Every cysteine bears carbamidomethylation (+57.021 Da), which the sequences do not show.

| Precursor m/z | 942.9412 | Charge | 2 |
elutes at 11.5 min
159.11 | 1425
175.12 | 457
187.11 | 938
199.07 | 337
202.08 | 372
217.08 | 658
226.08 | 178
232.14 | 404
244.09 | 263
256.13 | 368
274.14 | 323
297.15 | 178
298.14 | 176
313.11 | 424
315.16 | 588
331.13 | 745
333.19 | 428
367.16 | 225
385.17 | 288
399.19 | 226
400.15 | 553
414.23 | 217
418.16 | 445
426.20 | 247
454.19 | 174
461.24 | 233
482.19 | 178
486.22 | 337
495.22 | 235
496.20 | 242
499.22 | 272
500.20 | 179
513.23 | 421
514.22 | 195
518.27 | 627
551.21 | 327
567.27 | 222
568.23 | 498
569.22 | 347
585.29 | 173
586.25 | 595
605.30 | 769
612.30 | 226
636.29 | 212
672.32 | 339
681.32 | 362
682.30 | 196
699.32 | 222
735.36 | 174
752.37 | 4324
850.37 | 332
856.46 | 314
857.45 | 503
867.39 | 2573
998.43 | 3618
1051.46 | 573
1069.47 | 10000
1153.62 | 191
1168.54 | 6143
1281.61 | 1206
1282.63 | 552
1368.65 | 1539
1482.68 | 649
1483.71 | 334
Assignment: SVSENSLVAMDFSGQTGR
Assignment confidence: 0.99
Modified residues: none; Calculated monoisotopic mass: 1883.8683 Da; Precursor error: -0.3 ppm; Share of listed intensity explained: 82%; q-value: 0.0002; Precursor neutral mass: 1883.868 Da; Residues whose order the peaks leave open: S1-V2
Fragment ions: 175.12 y(1) | 232.14 y(2) | 333.19 y(3) | 461.24 y(4) | 518.27 y(5) | 605.30 y(6) | 752.37 y(7) | 867.39 y(8) | 998.43 y(9) | 1069.47 y(10) | 1168.54 y(11) | 1281.61 y(12) | 1368.65 y(13) | 1482.68 y(14) | 187.11 b(2) | 274.14 b(3) | 850.37 y(8)-NH3 | 1051.46 y(10)-H2O | 256.13 b(3)-H2O | 385.17 b(4)-H2O | 499.22 b(5)-H2O | 500.20 b(5)-NH3 | 586.25 b(6)-H2O | 699.32 b(7)-H2O | 159.11 a(2) | 199.07 internal SE-H2O | 202.08 internal NS | 217.08 internal SE | 226.08 internal EN-H2O | 244.09 internal EN | 297.15 internal NSL-H2O | 315.16 internal NSL | 414.23 internal NSLV | 418.16 internal SENS

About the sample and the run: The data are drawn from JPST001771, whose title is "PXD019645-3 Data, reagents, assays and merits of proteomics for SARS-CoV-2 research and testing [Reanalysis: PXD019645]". The study provides deep proteomes of cell line models used in SARS-CoV-2 research (Calu-3, Caco-2, ACE2-transfected A549, Vero E6) and follows proteome changes upon SARS-CoV-2 infection of Vero E6 cells. It also builds spectral libraries for DIA and PRM assays of viral proteins. Conditions of this sample: material: cells. Digestion: trypsin. Instrument used: Orbitrap Fusion Lumos.